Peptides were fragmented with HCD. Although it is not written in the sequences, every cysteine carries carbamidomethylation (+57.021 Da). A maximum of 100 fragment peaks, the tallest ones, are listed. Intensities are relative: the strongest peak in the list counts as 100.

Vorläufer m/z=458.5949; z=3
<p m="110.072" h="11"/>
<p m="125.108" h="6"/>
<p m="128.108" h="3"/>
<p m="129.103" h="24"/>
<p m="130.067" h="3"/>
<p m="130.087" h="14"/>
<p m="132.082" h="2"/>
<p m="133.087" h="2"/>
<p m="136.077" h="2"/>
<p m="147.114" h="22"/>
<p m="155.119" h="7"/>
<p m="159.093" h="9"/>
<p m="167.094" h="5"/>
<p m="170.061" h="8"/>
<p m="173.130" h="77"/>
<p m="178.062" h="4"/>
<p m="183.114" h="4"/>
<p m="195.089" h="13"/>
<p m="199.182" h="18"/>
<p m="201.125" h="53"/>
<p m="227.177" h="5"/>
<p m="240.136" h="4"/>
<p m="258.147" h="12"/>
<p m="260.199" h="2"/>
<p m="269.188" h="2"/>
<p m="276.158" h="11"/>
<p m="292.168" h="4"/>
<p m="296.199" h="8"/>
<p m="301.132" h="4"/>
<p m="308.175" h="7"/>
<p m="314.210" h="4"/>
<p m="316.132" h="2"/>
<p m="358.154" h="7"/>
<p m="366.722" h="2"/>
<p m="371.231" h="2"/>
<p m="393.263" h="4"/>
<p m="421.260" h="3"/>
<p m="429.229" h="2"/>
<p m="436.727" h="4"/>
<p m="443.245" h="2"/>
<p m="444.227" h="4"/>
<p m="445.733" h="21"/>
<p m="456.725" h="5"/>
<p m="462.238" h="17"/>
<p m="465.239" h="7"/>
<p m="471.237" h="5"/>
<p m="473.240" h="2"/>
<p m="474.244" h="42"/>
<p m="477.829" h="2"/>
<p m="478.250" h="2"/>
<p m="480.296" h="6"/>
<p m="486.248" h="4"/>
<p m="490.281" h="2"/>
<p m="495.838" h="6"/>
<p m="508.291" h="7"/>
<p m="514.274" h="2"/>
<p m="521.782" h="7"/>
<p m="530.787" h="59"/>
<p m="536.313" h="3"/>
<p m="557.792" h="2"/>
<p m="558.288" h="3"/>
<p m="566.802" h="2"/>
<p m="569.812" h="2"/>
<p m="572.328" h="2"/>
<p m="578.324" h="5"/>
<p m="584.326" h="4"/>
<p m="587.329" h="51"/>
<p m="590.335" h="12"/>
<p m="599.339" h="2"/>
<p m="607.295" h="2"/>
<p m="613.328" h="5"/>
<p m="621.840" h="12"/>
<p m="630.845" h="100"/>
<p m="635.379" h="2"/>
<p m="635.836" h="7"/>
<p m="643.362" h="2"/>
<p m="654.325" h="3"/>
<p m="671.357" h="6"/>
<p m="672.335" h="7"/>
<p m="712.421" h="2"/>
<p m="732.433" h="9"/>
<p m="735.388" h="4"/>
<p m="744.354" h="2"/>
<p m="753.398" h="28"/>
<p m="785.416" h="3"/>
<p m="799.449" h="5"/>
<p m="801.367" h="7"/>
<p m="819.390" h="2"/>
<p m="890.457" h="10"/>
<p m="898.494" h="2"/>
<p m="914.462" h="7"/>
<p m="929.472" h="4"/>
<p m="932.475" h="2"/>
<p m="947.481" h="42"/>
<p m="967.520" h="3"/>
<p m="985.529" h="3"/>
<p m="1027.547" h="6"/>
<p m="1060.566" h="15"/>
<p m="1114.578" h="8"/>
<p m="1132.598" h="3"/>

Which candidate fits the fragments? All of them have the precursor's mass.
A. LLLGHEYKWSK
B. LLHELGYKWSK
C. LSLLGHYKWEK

C. b and y ions matched in the spectrum: 3 for A, 3 for B and 15 for C.

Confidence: 99%
Marked peaks: 110.072 (H immonium) | 129.103 (y1-H2O) | 130.087 (y1-NH3) | 136.077 (Y immonium) | 147.114 (y1) | 159.093 (W immonium) | 167.094 (int(GH-CO)) | 173.130 (a2) | 183.114 (b2-H2O) | 195.089 (int(GH)) | 199.182 (int(LL-CO)) | 201.125 (b2) | 227.177 (int(LL)) | 258.147 (y2-H2O) | 276.158 (y2) | 292.168 (int(YK)) | 296.199 (b3-H2O) | 301.132 (int(HY)) | 308.175 (int(LGH)) | 314.210 (b3) | 316.132 (int(WE)) | 358.154 (int(GHY)) | 371.231 (int(SLLG)) | 421.260 (int(LLGH)) | 429.229 (int(HYK)) | 436.727 (y6-H2O++) | 444.227 (y3-H2O) | 445.733 (y6++) | 462.238 (y3) | 465.239 (y7-H2O++) | 471.237 (int(LGHY)) | 474.244 (y7++) | 478.250 (int(YKW)) | 486.248 (int(GHYK)) | 521.782 (y8-H2O++) | 530.787 (y8++) | 572.328 (y4-H2O) | 578.324 (y9-H2O++) | 587.329 (y9++) | 590.335 (y4) | 607.295 (int(YKWE)) | 621.840 (y10-H2O++) | 630.845 (y10++) | 735.388 (y5-H2O) | 753.398 (y5) | 890.457 (y6) | 929.472 (y7-H2O) | 947.481 (y7) | 1060.566 (y8)